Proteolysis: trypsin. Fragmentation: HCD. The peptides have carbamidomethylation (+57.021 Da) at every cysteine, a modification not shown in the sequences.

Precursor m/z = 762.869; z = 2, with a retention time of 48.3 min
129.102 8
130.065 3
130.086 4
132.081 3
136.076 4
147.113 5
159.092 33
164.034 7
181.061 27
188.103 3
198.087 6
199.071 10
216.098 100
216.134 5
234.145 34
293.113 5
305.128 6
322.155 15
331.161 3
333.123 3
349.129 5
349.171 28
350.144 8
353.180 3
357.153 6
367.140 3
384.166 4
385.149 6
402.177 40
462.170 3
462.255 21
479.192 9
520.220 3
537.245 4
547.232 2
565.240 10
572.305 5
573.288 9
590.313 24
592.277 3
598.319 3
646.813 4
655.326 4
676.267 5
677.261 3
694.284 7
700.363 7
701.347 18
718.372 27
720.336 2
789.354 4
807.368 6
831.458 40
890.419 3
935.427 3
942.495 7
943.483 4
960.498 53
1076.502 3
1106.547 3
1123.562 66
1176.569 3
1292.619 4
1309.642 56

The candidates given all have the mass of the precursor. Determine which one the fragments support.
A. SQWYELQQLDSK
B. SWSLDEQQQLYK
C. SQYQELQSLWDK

Candidate A, SQWYELQQLDSK. b and y ions that find a matching peak: 18 for A, 1 for B and 4 for C.

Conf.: 99%
Marked peaks:
147.11	y1
234.15	y2
349.17	y3
462.26	y4
590.31	y5
718.37	y6
831.46	y7
960.50	y8
1123.56	y9
1309.64	y10
655.33	y10 2+
216.10	b2
402.18	b3
565.24	b4
694.28	b5
807.37	b6
935.43	b7
1176.57	b9
129.10	y1-H2O
130.09	y1-NH3
216.13	y2-H2O
331.16	y3-H2O
572.31	y5-H2O
573.29	y5-NH3
700.36	y6-H2O
701.35	y6-NH3
942.50	y8-H2O
1292.62	y10-NH3
646.81	y10-NH3 2+
198.09	b2-H2O
199.07	b2-NH3
384.17	b3-H2O
385.15	b3-NH3
547.23	b4-H2O
676.27	b5-H2O
677.26	b5-NH3
789.35	b6-H2O
188.10	a2
537.25	a4
293.11	YE internal
479.19	WYE internal
592.28	WYEL internal
136.08	imm. Y
159.09	imm. W